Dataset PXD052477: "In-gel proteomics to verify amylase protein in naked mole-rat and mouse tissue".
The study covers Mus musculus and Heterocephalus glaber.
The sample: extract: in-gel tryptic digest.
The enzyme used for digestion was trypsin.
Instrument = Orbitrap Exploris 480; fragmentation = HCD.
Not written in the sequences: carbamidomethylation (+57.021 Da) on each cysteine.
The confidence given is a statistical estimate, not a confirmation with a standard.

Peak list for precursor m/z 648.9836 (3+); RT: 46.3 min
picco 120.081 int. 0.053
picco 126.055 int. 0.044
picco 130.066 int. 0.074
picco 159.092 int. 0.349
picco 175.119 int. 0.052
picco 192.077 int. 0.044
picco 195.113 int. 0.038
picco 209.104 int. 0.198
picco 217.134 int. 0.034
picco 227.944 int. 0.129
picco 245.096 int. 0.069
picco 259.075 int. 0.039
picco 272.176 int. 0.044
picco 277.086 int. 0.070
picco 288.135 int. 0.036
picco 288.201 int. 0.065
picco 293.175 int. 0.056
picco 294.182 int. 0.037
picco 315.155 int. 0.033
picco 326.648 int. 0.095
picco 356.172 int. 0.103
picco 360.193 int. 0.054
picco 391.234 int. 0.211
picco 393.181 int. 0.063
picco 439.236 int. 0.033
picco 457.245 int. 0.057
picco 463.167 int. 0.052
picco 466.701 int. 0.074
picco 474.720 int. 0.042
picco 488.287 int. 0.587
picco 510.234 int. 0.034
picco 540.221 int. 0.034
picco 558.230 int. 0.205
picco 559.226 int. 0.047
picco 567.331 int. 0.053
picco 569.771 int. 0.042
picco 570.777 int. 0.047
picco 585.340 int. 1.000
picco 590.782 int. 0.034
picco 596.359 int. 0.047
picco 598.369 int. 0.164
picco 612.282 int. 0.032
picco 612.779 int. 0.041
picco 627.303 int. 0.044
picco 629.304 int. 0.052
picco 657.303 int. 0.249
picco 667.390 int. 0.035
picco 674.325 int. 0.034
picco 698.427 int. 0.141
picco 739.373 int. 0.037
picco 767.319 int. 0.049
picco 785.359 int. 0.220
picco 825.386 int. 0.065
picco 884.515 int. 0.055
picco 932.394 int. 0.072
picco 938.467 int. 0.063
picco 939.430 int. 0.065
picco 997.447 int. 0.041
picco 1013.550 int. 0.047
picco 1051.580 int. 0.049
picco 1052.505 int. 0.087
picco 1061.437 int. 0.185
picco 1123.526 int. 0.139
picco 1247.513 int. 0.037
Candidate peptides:
- AHFSDVQM[Oxidation]EWLPPPFK (99%)
PTMs: oxidation on M8
Formula: C92H129N21O24S
Theoretical neutral mass: 1943.9240 Da
Mass error: +2.6 ppm
Explained intensity: 66%
Bond coverage: 12 of 15
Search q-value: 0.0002
Observed mass: 1943.929 Da
Stretches of unproven order: A1-H2, S4-D5, F15-K16
Fragment annotation: 585.340 (y5), 488.287 (y4), 159.092 (W immonium), 657.303 (b6), 785.359 (b7), 391.234 (y3), 558.230 (b5), 209.104 (b2), 1061.437 (b9), 698.427 (y6), 356.172 (b3), 466.701 (b8^2+), 932.394 (b8), 277.086 (M[Oxidation]E internal), 393.181 (b7^2+), 293.175 (y5^2+), 120.081 (F immonium), 629.304 (a6), 463.167 (M[Oxidation]EW internal), 1013.550 (y8), 259.075 (M[Oxidation]E-18 internal), 195.113 (PP internal), 1247.513 (b10), 294.182 (y2), 540.221 (b5-18), 439.236 (PPPF internal)